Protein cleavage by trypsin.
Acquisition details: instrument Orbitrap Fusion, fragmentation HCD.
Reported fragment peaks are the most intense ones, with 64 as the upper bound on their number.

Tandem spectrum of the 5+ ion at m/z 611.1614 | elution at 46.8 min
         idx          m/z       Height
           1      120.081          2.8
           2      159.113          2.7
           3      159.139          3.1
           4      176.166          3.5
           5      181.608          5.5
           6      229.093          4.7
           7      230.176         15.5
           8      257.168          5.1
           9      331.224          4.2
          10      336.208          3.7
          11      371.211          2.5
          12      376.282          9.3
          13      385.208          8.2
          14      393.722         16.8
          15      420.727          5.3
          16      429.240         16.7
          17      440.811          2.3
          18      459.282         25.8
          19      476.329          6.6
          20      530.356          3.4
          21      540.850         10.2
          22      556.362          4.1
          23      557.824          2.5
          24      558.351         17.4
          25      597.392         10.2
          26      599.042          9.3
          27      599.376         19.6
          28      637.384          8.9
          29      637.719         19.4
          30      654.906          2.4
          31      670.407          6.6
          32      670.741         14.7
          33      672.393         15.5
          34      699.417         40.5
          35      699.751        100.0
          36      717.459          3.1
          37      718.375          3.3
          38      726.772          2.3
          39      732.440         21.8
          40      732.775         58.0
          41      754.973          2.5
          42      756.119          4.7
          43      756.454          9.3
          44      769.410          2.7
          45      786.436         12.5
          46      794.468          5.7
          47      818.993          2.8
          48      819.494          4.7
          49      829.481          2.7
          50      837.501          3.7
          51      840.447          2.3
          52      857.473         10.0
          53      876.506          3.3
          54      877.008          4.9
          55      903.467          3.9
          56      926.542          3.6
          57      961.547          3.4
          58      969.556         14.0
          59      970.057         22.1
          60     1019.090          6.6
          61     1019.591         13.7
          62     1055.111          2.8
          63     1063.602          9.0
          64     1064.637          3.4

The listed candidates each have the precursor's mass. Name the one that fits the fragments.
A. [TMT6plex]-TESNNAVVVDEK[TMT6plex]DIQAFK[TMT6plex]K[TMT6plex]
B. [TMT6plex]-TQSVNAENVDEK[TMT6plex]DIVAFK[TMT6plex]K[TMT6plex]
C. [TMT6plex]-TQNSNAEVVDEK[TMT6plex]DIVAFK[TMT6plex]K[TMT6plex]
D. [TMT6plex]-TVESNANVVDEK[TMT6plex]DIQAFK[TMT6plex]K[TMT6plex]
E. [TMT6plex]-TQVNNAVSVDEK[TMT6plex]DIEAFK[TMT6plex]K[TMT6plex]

The answer is E.

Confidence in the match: 99%
Matched peaks:
m/z 120.08: imm F
m/z 331.22: b1
m/z 376.28: y1
m/z 440.81: y3(2+)
m/z 459.28: b2
m/z 476.33: y4(2+)
m/z 530.36: a3
m/z 540.85: y5(2+)
m/z 558.35: b3
m/z 597.39: y6(2+)
m/z 599.04: y9(3+)
m/z 599.38: y9(3+)+i
m/z 637.38: y10(3+)
m/z 637.72: y10(3+)+i
m/z 654.91: y7(2+)
m/z 670.41: y11(3+)
m/z 670.74: y11(3+)+i
m/z 672.39: b4
m/z 699.42: y12(3+)
m/z 699.75: y12(3+)+i
m/z 732.44: y13(3+)
m/z 756.12: y14(3+)
m/z 756.45: y14(3+)+i
m/z 769.41: b5-NH3
m/z 786.44: b5
m/z 829.48: a6
m/z 840.45: b6-NH3
m/z 857.47: b6